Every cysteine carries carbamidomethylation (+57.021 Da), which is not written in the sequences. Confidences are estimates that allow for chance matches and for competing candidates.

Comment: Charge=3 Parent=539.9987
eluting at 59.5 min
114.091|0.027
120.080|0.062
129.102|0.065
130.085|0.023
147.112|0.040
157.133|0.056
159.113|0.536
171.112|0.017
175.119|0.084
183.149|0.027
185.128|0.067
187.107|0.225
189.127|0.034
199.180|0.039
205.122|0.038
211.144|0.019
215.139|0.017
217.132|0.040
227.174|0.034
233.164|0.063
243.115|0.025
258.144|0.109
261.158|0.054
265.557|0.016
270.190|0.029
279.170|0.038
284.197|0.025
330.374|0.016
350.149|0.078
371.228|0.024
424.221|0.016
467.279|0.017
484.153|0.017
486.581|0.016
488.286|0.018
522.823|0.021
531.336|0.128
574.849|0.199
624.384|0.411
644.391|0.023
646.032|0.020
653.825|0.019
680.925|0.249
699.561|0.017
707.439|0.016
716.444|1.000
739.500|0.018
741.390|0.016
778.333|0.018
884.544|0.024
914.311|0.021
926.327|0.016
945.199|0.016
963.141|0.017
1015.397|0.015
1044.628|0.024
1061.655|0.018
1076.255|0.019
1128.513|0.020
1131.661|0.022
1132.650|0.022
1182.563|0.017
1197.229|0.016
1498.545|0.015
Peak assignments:
F immonium	120.080
int AI-CO	157.133
a2	159.113
int VA	171.112
y1	175.119
int AI	185.128
b2	187.107
int LL-CO	199.180
int LL	227.174
int FI-CO	233.164
b3	258.144
int FI	261.158
int LR	270.190
int VAI	284.197
b4	371.228
y8-NH3²⁺	522.823
y8²⁺	531.336
y9²⁺	574.849
y10²⁺	624.384
y11²⁺	680.925
y12-H2O²⁺	707.439
y12²⁺	716.444
y8-NH3	1044.628
y8	1061.655
y9-NH3	1131.661
Ranking: {"SVAIVSPFIFLLRR": 0.90}
Explained intensity: 79%; Precursor neutral mass: 1616.974 Da; Order not fixed by the main ion series: S1-V2, P7-R13

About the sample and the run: Sample conditions: run type: standard. The spectra were recorded with HCD fragmentation. Material: synthetic peptides.